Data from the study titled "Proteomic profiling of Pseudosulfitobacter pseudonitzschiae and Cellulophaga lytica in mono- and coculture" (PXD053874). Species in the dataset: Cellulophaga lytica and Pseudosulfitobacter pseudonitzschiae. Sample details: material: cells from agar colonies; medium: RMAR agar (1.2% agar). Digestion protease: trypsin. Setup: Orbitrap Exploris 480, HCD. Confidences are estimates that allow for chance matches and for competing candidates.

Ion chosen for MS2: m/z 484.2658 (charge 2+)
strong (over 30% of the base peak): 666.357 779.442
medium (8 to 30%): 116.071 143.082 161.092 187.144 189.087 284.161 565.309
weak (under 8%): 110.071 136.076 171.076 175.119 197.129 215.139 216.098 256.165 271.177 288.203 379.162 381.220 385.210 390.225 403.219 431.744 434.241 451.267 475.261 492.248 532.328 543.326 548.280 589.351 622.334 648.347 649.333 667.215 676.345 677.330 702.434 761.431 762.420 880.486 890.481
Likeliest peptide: STITNYLR
Estimated confidence: very high
Could also be: -
PTMs: none
Formula: C42H70N12O14
Monoisotopic mass: 966.5134 Da
Mass error: +3.7 ppm
Matched intensity: 87%
Cleavages seen: 7 of 7
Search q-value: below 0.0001
Taxon: Cellulophaga lytica
Ion assignments:
666.357: y5
779.442: y6
565.309: y4
189.087: b2
161.092: a2
284.161: b3-H2O
187.144: TI-CO internal
175.119: y1
451.267: y3
171.076: b2-H2O
215.139: TI internal
649.333: y5-NH3
288.203: y2
475.261: prec-H2O^2
548.280: y4-NH3
648.347: y5-H2O
431.744: y7-H2O^2
761.431: y6-H2O
762.420: y6-NH3
379.162: TNY internal
880.486: y7
381.220: y6-H2O^2
216.098: TN internal
197.129: TI-H2O internal
385.210: b4-H2O
271.177: y2-NH3
403.219: b4
434.241: y3-NH3
390.225: y6^2
492.248: ITNY internal
136.076: imm Y